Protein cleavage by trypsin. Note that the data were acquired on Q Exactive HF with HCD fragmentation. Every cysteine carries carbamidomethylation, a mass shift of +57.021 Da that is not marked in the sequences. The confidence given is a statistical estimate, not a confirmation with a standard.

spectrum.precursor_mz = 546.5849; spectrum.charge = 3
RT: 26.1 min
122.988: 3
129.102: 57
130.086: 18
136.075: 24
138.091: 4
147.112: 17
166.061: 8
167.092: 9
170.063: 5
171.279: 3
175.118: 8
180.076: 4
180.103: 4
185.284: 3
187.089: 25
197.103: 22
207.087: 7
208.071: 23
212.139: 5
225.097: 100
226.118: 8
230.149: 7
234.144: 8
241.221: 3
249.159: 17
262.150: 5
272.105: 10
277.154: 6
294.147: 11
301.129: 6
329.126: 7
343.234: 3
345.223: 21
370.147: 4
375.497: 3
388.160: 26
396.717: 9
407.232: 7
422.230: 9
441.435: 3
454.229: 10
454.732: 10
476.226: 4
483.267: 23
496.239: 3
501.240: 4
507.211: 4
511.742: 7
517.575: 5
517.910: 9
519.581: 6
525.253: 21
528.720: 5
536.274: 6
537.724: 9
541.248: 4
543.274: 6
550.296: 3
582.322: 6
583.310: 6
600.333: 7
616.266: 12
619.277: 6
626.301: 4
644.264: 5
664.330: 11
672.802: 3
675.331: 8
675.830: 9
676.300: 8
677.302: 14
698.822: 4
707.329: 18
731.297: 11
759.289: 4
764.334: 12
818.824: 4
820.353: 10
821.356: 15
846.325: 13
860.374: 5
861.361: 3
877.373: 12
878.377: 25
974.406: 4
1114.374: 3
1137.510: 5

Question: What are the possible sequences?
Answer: SHYLDDDKQELM[+15.9949]K (prob. 0.99)

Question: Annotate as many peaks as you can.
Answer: y1 (147.112) | y2 (294.147) | y3 (407.232) | y4 (536.274) | y5 (664.330) | y6++ (396.717) | y7++ (454.229) | y8++ (511.742) | y9 (1137.510) | y11++ (707.329) | y12+++ (517.575) | b2 (225.097) | b3 (388.160) | b4 (501.240) | b5 (616.266) | b6 (731.297) | b7 (846.325) | b8 (974.406) | b11++ (672.802) | y1-H2O (129.102) | y1-NH3 (130.086) | y2-CH4SO (230.149) | y3-CH4SO (343.234) | y5-CH4SO (600.333) | y7-CH4SO++ (422.230) | y11-CH4SO++ (675.331) | y11-NH3++ (698.822) | b2-H2O (207.087) | b3-H2O (370.147) | a2 (197.103) | precursor-CH4SO+++ (525.253) | immonium Y (136.075) | y7++ 13C (454.732) | y11-CH4SO++ 13C (675.830)